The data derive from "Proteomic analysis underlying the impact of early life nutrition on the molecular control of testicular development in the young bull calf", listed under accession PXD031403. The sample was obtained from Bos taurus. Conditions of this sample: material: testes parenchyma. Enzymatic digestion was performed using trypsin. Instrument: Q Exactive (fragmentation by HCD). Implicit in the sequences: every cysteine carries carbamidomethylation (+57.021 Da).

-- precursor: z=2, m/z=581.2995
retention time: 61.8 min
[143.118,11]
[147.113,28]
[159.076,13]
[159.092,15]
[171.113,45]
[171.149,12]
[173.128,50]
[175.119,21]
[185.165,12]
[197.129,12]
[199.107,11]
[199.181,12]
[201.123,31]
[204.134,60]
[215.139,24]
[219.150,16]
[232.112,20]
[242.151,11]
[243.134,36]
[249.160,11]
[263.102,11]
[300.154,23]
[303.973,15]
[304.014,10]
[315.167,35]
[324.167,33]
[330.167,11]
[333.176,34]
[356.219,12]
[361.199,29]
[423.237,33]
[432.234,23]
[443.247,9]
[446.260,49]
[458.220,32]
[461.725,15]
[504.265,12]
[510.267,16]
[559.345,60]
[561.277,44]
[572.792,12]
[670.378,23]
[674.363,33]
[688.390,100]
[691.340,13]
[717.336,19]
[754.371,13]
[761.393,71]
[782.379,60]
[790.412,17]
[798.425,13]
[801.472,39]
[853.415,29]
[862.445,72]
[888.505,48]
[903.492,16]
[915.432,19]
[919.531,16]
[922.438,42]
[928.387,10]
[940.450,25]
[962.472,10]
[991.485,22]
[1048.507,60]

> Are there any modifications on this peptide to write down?
No, none to report.

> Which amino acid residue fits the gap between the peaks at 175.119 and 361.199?
That is a gap of 186.080, so it matches tryptophan (W) (residue mass 186.079).

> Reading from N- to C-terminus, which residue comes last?
Arginine, written R.

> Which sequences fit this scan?
#1 LGETSLEAWR (prob. 0.99)

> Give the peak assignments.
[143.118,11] [a2]
[147.113,28] [none]
[159.076,13] [none]
[159.092,15] [Imm-W]
[171.113,45] [b2]
[171.149,12] [none]
[173.128,50] [none]
[175.119,21] [y1]
[185.165,12] [none]
[197.129,12] [none]
[199.107,11] [none]
[199.181,12] [none]
[201.123,31] [none]
[204.134,60] [none]
[215.139,24] [none]
[219.150,16] [none]
[232.112,20] [none]
[242.151,11] [none]
[243.134,36] [none]
[249.160,11] [none]
[263.102,11] [none]
[300.154,23] [b3]
[303.973,15] [none]
[304.014,10] [none]
[315.167,35] [none]
[324.167,33] [none]
[330.167,11] [int(SLE)]
[333.176,34] [none]
[356.219,12] [none]
[361.199,29] [y2]
[423.237,33] [none]
[432.234,23] [y3]
[443.247,9] [none]
[446.260,49] [none]
[458.220,32] [none]
[461.725,15] [none]
[504.265,12] [none]
[510.267,16] [none]
[559.345,60] [none]
[561.277,44] [y4]
[572.792,12] [precursor-NH3 2+]
[670.378,23] [none]
[674.363,33] [y5]
[688.390,100] [none]
[691.340,13] [none]
[717.336,19] [none]
[754.371,13] [none]
[761.393,71] [y6]
[782.379,60] [none]
[790.412,17] [none]
[798.425,13] [none]
[801.472,39] [none]
[853.415,29] [none]
[862.445,72] [y7]
[888.505,48] [none]
[903.492,16] [none]
[915.432,19] [none]
[919.531,16] [none]
[922.438,42] [none]
[928.387,10] [none]
[940.450,25] [none]
[962.472,10] [none]
[991.485,22] [y8]
[1048.507,60] [y9]
Apparently also in the isolation window: VSHVSTGGGASLELLEGK [z=3] - 147.113 = y1, 204.134 = y2, 324.167 = b3, 333.176 = y3, 423.237 = b4, 446.260 = y4, 510.267 = b5, 559.345 = y5, 688.390 = y6, 782.379 = b9, 801.472 = y7, 853.415 = b10, 888.505 = y8, 940.450 = b11